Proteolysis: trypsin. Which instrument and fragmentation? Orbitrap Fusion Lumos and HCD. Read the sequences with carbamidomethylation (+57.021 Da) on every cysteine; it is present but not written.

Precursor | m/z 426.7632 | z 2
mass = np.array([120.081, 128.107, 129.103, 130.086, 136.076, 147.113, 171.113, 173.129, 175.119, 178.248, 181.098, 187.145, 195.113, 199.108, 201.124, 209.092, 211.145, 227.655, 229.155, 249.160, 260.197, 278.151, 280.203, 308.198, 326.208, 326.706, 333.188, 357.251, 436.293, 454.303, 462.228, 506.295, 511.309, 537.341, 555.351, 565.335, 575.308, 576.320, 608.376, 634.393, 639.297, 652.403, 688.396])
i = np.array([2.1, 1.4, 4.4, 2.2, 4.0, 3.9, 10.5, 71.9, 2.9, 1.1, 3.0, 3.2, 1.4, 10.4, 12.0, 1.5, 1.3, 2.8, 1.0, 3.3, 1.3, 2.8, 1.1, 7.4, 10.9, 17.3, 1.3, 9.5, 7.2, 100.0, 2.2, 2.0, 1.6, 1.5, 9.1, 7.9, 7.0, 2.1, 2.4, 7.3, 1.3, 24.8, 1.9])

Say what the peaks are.
129.103: y(1)-H2O
130.086: y(1)-NH3
147.113: y(1)
171.113: internal-PT-CO
173.129: a(2)
181.098: internal-PT-H2O
195.113: internal-PP
199.108: internal-PT
201.124: b(2)
211.145: internal-PL
227.655: y(4)(2+)
260.197: y(2)
308.198: internal-PPL
326.706: y(6)(2+)
357.251: y(3)
436.293: y(4)-H2O
454.303: y(4)
506.295: internal-PTPPL
537.341: y(5)-H2O
555.351: y(5)
634.393: y(6)-H2O
652.403: y(6)

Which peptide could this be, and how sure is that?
{"TVPTPPLK": 0.99}

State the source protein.
ET module (gfi-1, Q94246), residues 1095 to 1102; number of other genes with the same peptide: 1.

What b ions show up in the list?
b2.

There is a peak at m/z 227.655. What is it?
Identity of m/z 227.655: y(4)(2+) - the last 4 residues (PPLK), charge 2+.

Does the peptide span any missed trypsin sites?
Count: 0.